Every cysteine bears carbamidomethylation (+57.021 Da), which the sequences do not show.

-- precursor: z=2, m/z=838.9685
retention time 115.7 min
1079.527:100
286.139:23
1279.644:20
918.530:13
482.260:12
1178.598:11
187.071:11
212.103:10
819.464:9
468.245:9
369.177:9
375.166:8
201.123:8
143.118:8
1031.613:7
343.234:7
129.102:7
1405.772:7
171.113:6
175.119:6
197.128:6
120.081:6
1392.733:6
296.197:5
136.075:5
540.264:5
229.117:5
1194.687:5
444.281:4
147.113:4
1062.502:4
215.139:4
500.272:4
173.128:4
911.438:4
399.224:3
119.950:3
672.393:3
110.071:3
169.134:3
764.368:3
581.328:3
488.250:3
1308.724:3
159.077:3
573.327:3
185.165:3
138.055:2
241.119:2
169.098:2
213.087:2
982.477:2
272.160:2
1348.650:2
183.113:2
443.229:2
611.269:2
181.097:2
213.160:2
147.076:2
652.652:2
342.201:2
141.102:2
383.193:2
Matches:
1. GLTPNYIVFVETPVK (prob. 99%)
Modified residues: none
Chemical formula: C80H125N17O22
Theoretical neutral mass: 1675.9185 Da
Mass error: +2.3 ppm
Bonds covered: 12 of 14
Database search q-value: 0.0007
From protein: Retinoid isomerohydrolase (RPE65, Q28175)
Location: 244-258
Organism: Bos taurus
Precursor neutral mass: 1675.922 Da
Fragment matches: immonium F (120.081) | y1-H2O (129.102) | immonium Y (136.075) | a2 (143.118) | y1 (147.113) | b2 (171.113) | b3 (272.160) | y3 (343.234) | internal PNY (375.166) | y4 (444.281) | internal PNYI (488.250) | y5 (573.327) | y6 (672.393) | y7 (819.464) | y8 (918.530) | y9 (1031.613) | y10 (1194.687) | y11 (1308.724) | y12 (1405.772)

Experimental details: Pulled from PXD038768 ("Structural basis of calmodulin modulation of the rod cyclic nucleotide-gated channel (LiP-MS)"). The sample originates from Bos taurus. The sample: material: rod outer segment membranes. Protein digestion was performed with trypsin. Spectra were recorded on Orbitrap Exploris 480 using HCD fragmentation.